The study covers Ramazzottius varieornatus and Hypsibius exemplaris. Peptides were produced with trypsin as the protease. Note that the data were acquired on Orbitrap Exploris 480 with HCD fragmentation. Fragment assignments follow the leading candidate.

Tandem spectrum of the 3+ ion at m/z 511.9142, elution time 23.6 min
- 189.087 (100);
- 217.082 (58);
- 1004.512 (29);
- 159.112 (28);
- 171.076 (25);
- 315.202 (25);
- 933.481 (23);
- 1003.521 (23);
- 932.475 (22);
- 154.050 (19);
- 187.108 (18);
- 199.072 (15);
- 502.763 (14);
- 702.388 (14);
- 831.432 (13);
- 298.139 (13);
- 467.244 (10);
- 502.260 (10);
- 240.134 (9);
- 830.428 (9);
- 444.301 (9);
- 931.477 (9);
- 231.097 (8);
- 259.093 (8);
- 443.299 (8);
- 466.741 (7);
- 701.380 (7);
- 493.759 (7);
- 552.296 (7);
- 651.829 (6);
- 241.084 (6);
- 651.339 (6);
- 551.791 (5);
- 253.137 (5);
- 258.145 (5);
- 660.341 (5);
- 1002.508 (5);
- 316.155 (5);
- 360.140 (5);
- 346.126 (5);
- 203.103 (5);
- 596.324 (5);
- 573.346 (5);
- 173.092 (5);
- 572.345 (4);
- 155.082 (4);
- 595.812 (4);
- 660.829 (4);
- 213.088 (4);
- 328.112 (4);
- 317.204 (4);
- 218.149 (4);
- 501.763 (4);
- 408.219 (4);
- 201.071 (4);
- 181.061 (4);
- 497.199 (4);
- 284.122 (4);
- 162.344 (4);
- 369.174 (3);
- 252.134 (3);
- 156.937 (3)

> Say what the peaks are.
218.15,y2
315.20,y3
443.30,y4
572.35,y5
701.38,y6
830.43,y7
931.48,y8
1002.51,y9
501.76,y9²⁺
217.08,b2
346.13,b3
199.07,b2-H2O
328.11,b3-H2O
189.09,a2
240.13,int SVA-H2O
258.15,int SVA
360.14,int TEE

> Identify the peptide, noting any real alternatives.
1. SEESVATEEEKPAK	99%